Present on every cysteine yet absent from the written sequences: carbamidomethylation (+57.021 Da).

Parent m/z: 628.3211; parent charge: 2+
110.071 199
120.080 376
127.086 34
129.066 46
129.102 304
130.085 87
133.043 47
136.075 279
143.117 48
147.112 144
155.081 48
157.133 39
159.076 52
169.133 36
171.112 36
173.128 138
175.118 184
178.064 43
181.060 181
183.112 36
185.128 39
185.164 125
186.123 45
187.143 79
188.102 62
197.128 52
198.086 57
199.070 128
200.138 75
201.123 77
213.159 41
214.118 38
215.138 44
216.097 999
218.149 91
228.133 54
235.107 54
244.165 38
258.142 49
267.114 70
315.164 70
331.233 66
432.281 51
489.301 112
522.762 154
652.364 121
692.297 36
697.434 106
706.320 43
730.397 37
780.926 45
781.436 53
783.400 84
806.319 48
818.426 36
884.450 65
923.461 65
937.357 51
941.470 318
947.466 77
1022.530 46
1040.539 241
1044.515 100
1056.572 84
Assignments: y1 (147.112); y2 (218.149); y3 (331.233); y4 (432.281); y5 (489.301); y7 (783.400); y8 (884.450); y9 (941.470); y10 (1040.539); b2 (216.097); b3 (315.164); y1-18 (129.102); y1-17 (130.085); y2-18 (200.138); y2-17 (201.123); y9-18 (923.461); y10-18 (1022.530); b2-18 (198.086); b2-17 (199.070); a2 (188.102); int(LA-28) (157.133); int(GT) (159.076); int(LA) (185.128); int(TL-28) (187.143); int(TL-18) (197.128); int(TL) (215.138); int(QV) (228.133); int(VGT) (258.142); immonium F (120.080)
Call: SQVGTM(+15.99)FGTLAK, probability 99%
Mods: oxidation on M6
Formula: C54H90N14O18S
Calculated mass: 1254.6278 Da
Mass error: -0.1 ppm
Cleavages seen: 9 of 11
Order not fixed by the main ion series: S1-Q2, M6-F7

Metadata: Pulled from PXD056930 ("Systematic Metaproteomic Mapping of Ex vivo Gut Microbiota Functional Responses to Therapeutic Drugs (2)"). Sample conditions: organism: human gut metagenome; material: feces (ex vivo cultured gut microbiota). Protease: trypsin. Spectra from Orbitrap Exploris 480, fragmentation method HCD.